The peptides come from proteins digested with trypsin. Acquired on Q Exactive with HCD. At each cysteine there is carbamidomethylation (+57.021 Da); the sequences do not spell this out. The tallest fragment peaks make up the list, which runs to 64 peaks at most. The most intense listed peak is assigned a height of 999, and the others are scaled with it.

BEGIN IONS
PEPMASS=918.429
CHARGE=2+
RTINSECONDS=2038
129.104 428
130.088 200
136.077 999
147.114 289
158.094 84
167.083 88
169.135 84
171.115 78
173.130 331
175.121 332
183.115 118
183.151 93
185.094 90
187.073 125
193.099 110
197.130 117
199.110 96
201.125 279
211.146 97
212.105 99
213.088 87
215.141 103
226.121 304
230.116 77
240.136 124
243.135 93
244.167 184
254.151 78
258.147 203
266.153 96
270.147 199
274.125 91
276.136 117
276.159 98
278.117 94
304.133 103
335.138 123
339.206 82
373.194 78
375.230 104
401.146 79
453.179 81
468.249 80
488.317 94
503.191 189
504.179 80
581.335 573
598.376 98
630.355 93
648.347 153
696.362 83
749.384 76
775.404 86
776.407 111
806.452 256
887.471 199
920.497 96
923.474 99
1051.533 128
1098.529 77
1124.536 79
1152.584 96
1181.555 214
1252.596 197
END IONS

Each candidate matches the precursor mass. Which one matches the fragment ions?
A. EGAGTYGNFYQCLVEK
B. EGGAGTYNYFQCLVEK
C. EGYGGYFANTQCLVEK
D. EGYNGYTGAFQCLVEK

Option D.

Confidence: 0.99
Identified fragments: 129.104 is y1-H2O, 130.088 is y1-NH3, 136.077 is immonium Y, 147.114 is y1, 187.073 is b2, 212.105 is internal-TGA-H2O, 230.116 is internal-TGA, 258.147 is y2-H2O, 276.136 is internal-GAF, 276.159 is y2, 335.138 is internal-GYN, 373.194 is internal-CLV, 375.230 is y3, 488.317 is y4, 503.191 is b5-H2O, 504.179 is b5-NH3, 648.347 is y5, 776.407 is y6, 923.474 is y7, 1051.533 is y9, 1152.584 is y10